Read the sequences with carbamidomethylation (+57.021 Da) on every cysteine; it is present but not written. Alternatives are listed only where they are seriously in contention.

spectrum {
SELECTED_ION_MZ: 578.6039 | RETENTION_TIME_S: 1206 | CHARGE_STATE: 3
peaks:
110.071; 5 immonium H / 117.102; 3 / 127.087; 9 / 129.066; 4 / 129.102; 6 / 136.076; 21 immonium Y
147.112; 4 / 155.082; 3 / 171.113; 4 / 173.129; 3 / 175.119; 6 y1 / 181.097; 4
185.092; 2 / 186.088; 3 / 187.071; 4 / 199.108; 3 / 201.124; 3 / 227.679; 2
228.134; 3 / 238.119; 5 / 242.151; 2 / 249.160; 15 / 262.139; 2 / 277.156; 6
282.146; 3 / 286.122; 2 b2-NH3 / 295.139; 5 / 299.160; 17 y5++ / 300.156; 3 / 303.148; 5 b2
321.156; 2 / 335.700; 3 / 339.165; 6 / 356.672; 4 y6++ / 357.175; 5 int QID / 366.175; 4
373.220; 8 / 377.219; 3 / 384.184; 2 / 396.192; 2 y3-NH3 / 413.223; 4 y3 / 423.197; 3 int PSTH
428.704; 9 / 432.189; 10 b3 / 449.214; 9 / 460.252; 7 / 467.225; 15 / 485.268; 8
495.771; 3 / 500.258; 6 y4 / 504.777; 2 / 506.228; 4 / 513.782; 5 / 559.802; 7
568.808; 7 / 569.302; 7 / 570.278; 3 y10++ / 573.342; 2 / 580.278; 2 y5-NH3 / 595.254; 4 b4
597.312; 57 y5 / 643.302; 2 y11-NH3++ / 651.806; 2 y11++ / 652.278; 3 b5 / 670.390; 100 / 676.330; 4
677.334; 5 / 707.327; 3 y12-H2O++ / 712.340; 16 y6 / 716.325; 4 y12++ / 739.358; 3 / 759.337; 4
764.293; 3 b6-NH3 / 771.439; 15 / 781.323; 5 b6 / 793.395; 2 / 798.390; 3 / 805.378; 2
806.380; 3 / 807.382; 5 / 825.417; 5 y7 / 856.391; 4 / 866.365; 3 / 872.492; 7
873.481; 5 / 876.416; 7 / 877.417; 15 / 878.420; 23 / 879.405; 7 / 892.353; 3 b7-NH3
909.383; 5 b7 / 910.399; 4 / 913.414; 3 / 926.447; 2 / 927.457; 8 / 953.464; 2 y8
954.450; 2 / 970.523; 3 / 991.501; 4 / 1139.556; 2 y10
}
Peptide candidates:
#1 (+43.01)-MKEYGEQIDPSTHR (prob. 0.80)
#2 MK(+43.01)EYGEQIDPSTHR (prob. 0.05)
The doubt is over which residue is modified.
Taxon: Homo sapiens

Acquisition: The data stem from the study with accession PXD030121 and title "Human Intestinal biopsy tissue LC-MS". Species sampled: Homo sapiens. Sample details: material: colon biopsy tissue; clinical group: severe ulcerative colitis; treatment: none (no infliximab history). Protease used: trypsin. Measured on Orbitrap Exploris 480 (HCD).